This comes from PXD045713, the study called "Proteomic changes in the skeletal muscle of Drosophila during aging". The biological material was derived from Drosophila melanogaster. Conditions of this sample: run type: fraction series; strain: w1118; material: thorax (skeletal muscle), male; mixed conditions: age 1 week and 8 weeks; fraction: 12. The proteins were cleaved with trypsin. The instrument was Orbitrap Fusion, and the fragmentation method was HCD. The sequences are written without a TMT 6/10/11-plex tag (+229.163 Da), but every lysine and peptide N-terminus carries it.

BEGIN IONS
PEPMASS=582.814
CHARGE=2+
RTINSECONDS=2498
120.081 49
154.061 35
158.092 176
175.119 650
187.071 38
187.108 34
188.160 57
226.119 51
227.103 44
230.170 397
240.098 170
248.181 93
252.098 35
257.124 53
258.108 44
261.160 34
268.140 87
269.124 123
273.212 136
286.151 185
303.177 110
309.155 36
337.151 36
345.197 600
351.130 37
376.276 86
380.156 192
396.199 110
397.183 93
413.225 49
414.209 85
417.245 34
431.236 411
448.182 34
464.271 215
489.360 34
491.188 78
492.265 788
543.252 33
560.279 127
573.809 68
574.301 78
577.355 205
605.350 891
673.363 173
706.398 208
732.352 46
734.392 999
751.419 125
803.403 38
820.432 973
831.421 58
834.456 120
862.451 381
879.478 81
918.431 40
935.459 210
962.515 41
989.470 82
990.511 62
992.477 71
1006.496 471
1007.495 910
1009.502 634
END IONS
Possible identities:
1. DFLEQQR, firm, 99%
Molecular formula: C48[13C]4H82N13[15N]O16
Bond coverage: 6 of 6
Measured neutral mass: 1163.613 Da
Interpreted peaks:
ion	m/z
immonium F	120.081
y1-NH3+	158.092
y1+	175.119
whole tag	230.170
internal-EQ-H2O	240.098
internal-QQ	257.124
internal-EQ	258.108
internal-FL	261.160
y2-NH3+	286.151
y2+	303.177
b1+	345.197
y3-H2O+	413.225
y3-NH3+	414.209
y3+	431.236
a2+	464.271
b2+	492.265
y4-NH3+	543.252
y4+	560.279
p-H2O++	573.809
p-NH3++	574.301
a3+	577.355
b3+	605.350
y5+	673.363
a4+	706.398
b4+	734.392
y6-NH3+	803.403
y6+	820.432
a5+	834.456
b5+	862.451
a6+	962.515
b6+	990.511